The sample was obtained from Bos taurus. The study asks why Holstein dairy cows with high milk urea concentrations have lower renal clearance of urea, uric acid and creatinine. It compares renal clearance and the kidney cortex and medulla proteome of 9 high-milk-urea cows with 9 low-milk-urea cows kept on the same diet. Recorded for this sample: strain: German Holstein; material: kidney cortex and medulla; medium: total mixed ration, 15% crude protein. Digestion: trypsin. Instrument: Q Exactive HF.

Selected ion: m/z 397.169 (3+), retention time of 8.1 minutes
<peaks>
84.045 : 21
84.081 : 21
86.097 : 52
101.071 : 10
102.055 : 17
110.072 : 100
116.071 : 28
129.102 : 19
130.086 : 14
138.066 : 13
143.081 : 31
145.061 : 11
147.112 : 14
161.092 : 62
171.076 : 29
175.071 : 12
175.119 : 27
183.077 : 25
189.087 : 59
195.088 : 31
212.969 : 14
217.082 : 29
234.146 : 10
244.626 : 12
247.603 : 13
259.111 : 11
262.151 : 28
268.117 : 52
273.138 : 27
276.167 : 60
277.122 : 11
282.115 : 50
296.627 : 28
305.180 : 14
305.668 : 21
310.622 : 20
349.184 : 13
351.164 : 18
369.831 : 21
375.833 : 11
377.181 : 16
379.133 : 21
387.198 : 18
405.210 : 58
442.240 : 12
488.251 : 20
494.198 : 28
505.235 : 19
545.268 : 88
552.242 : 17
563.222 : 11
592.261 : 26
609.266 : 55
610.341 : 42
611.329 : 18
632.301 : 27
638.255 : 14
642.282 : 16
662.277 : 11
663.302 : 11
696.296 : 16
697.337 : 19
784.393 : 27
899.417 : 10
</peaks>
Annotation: y1 at 175.119 | y2 at 276.167 | y3 at 405.210 | y4 at 552.242 | y5 at 609.266 | y6 at 696.296 | b2 at 195.088 | b3 at 282.115 | b5 at 494.198 | b5^2 at 247.603 | b7 at 638.255 | y3-H2O at 387.198 | y4-NH3^2 at 268.117 | y5-CH4SO at 545.268 | y5-NH3^2 at 296.627 | y6-CH4SO at 632.301 | b4-H2O at 379.133 | b6-H2O at 563.222 | b7-H2O^2 at 310.622 | prec-CH4SO^3 at 375.833 | Imm-E-H2O at 84.045 | Imm-E at 102.055 | Imm-H at 110.072
Proposed peptide: HGSDPSGM(+15.99)ETR (99%)
Monoisotopic mass: 1188.4830 Da | Matched intensity: 47% | Bond coverage: 8 of 10 | Precursor neutral mass: 1188.485 Da | Termini: one end was not made by the enzyme